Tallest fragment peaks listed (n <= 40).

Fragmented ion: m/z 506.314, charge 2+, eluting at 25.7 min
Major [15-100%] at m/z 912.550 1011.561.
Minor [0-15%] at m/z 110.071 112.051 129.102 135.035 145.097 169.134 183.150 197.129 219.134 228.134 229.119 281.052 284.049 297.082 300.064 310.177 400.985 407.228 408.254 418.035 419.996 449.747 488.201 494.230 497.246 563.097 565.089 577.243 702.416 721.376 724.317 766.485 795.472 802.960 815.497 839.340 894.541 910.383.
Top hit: VPLEKAKQV
How sure: confident, 99%
Elemental formula: C46H82N12O13
Monoisotopic mass: 1010.6124 Da
Intensity explained: 32%
Precursor neutral mass: 1010.613 Da
Fragment matches:
m/z 169.134: a2
m/z 197.129: b2
m/z 228.134: y2-H2O
m/z 229.119: y2-NH3
m/z 408.254: y7²⁺
m/z 702.416: y6
m/z 766.485: b7
m/z 815.497: y7
m/z 894.541: b8
m/z 912.550: y8

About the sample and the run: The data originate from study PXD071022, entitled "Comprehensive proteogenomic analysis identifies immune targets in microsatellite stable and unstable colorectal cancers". Derived from Homo sapiens. The sample: material: primary tumor tissue (colon); clinical group: mucinous adenocarcinoma; extract: HLA class I peptides (W6/32 immunoprecipitation). A protease was not used on the sample before the peptides were measured. Note that the instrument was Orbitrap Ascend.